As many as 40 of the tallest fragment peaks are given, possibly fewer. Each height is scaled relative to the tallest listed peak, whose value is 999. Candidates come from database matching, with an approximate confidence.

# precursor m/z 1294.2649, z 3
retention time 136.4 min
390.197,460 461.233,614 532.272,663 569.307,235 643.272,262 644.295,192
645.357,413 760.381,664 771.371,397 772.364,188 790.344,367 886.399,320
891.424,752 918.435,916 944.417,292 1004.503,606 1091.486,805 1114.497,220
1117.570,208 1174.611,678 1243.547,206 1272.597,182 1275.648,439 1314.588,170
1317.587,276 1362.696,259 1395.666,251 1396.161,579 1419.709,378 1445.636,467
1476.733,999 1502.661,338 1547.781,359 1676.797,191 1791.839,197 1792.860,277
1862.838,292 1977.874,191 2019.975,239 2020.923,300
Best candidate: MK(ac)PAVDEMFPEGAGPYVDLDEAGGSTGLLMDLAANEK, 95%; (ac)-MKPAVDEMFPEGAGPYVDLDEAGGSTGLLMDLAANEK, 5%
Modifications: acetylation on K2
Error: -4.2 ppm
From protein: COP9 signalosome complex subunit 9 (Cops9, A0A8C2LI56)
Position in protein: 1-37
Precursor neutral mass: 3879.773 Da
Order not shown by the fragments: M1-V5, D6-M8, P10-E11, G12-A13, P15-V17, D18-L19, G27-L28, N35-K37
Fragment annotation, assuming the first:
390.197  y3+
461.233  y4+
532.272  y5+
645.357  y6+
760.381  y7+
891.424  y8+
1004.503  y9+
1174.611  y11+
1275.648  y12+
1362.696  y13+
1419.709  y14+
1476.733  y15+
1547.781  y16+
1676.797  y17+
1791.839  y18+
2019.975  y20+
1395.666  y28++
569.307  b5+
944.417  b8+
1091.486  b9+
1317.587  b11+
1445.636  b13+
1502.661  b14+
643.272  internal PAVDEM
1396.161  y28++ isotope

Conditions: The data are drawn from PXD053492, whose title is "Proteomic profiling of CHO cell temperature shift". Source species: Cricetulus griseus. Sample details: strain: CHO-K1 (monoclonal antibody producing); material: cells; medium: SFM-II; treatment: temperature shift to 31 °C. Digestion protease: trypsin. Acquisition: HCD on Orbitrap Eclipse.